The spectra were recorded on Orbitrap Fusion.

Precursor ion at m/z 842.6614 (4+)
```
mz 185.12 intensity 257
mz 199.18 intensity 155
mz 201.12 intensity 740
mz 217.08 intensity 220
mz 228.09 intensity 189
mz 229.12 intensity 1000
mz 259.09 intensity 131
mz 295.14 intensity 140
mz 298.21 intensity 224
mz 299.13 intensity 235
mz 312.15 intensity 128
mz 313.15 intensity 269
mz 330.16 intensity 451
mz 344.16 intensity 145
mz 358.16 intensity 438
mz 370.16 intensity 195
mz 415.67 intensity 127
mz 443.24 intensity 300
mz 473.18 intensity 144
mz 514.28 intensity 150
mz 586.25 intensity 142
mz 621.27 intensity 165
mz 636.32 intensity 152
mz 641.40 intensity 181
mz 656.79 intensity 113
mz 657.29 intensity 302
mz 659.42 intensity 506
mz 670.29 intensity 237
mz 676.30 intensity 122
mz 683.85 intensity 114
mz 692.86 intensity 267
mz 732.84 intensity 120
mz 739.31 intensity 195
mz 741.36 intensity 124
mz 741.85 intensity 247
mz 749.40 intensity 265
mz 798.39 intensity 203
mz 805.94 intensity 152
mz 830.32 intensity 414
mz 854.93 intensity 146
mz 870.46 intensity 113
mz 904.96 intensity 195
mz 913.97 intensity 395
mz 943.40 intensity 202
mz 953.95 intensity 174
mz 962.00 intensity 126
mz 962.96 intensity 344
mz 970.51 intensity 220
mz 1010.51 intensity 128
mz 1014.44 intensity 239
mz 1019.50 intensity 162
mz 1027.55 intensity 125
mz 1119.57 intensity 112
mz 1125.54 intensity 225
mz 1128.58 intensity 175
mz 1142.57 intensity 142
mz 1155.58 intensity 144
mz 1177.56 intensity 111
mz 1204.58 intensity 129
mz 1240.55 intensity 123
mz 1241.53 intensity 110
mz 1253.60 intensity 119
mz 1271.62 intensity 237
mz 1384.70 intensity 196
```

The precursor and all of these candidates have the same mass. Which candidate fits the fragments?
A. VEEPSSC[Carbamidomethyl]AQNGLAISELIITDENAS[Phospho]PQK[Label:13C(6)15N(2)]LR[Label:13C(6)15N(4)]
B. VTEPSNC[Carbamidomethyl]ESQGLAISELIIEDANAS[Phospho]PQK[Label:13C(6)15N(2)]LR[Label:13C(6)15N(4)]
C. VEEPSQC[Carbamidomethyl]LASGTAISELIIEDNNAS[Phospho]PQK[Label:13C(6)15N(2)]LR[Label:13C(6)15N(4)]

C

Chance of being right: 0.99
Assignments:
185.12: y1+
201.12: a2+
217.08: internal-SE
229.12: b2+
259.09: internal-EE
295.14: internal-PSQ-H2O
298.21: y2+
313.15: internal-PSQ
330.16: a3+
358.16: b3+
443.24: internal-ISEL
473.18: internal-PSQC[Carbamidomethyl]
514.28: y9-H3PO4++
586.25: internal-PSQC[Carbamidomethyl]L
636.32: y11-H3PO4++
657.29: internal-PSQC[Carbamidomethyl]LA
659.42: y5+
670.29: b6+
676.30: y11-H2O++
692.86: y12-H3PO4++
732.84: y12-H2O++
741.85: y12++
749.40: y13-H3PO4++
798.39: y13++
805.94: y14-H3PO4++
830.32: b7+
854.93: y14++
870.46: y15-H3PO4++
913.97: y16-H3PO4++
943.40: b8+
953.95: y16-H2O++
962.96: y16++
970.51: y17-H3PO4++
1010.51: y17-H2O++
1014.44: b9+
1019.50: y17++
1027.55: y9-H3PO4+
1125.54: y9+
1128.58: y21-H3PO4++
1142.57: y10-H3PO4+
1177.56: y21++
1204.58: y22-NH3++
1240.55: y10+
1241.53: b12-H2O+
1271.62: y11-H3PO4+
1384.70: y12-H3PO4+